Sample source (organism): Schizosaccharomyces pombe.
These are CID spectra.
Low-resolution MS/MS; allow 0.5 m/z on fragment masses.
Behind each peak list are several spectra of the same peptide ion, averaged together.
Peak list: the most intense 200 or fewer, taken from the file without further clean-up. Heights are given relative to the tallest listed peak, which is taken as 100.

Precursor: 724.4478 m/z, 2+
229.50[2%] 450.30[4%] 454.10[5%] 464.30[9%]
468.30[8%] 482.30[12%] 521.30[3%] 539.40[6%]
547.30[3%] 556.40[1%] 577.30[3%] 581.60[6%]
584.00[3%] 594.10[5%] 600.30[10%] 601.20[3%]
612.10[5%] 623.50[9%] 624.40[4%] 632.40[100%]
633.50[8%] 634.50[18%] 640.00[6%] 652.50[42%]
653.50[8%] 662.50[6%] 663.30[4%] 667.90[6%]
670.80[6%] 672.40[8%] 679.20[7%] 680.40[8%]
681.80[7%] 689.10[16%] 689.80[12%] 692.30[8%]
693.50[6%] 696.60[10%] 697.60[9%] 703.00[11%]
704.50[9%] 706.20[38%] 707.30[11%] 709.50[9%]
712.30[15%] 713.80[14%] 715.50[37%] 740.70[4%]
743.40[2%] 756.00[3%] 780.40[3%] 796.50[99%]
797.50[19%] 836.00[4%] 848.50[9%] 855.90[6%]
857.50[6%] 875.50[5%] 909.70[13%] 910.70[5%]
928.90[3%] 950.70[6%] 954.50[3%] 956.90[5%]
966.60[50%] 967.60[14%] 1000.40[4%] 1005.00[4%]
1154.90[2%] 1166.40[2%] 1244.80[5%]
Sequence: IAPTVGIPVPVTVGK 99%
Modifications: none | Chemical formula: C68H118N16O18 | Theoretical neutral mass: 1446.8810 Da | Share of listed intensity explained: 59% | Residues the ladder does not order: T4-V5, P8-V9, P10-V13, G14-K15
Fragment assignments:
* 464.30 = b5-H2O
* 482.30 = b5
* 521.30 = b6-H2O
* 539.40 = b6
* 584.00 = y12++
* 600.30 = y6
* 601.20 = y6 isotope
* 623.50 = y13-H2O++
* 632.40 = y13++
* 634.50 = b7-H2O
* 652.50 = b7
* 653.50 = b7 isotope
* 667.90 = y14++
* 715.50 = precursor-H2O++
* 796.50 = y8
* 797.50 = y8 isotope
* 848.50 = b9
* 909.70 = y9
* 910.70 = y9 isotope
* 966.60 = y10
* 967.60 = y10 isotope
* 1244.80 = b13